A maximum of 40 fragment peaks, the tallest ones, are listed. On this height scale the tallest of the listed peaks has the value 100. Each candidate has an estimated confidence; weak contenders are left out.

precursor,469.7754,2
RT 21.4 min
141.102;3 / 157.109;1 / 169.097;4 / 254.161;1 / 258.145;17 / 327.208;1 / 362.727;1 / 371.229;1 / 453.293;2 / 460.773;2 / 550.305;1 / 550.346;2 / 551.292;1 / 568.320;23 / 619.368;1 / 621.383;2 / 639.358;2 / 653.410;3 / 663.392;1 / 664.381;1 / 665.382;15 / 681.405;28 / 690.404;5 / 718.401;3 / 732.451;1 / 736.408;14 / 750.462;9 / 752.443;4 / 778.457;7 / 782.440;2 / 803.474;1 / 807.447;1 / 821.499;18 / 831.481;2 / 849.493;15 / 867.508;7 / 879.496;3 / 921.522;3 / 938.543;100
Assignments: {"258.145": "y3 +PAA", "371.229": "y4 +L", "782.440": "y8", "254.161": "b2 +RP", "453.293": "b4 +AK", "568.320": "b5 +D", "681.405": "b6 +L", "778.457": "b7 +P", "849.493": "b8 +A", "550.305": "b5-H2O", "551.292": "b5-NH3", "663.392": "b6-H2O", "664.381": "b6-NH3", "831.481": "b8-H2O", "653.410": "a6", "750.462": "a7", "821.499": "a8", "460.773": "precursor-H2O++", "938.543": "precursor"}
Rank 1: RPAKDLPAA [0.98]
Chemical formula: C41H71N13O12; Explained intensity: 76%; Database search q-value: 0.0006; Protein match: Opsin-3 (OPN3, Q9H1Y3); Taxon: Homo sapiens; Residues whose order the peaks leave open: A3-K4

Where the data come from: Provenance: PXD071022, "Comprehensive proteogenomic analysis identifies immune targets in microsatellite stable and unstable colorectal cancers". The sample analysed here came from Homo sapiens. Experimental condition: material: primary tumor tissue (colon); clinical group: colorectal adenocarcinoma; extract: HLA class I peptides (W6/32 immunoprecipitation). Proteolytic digestion was not part of the sample preparation. What were the spectra measured on? Orbitrap Ascend.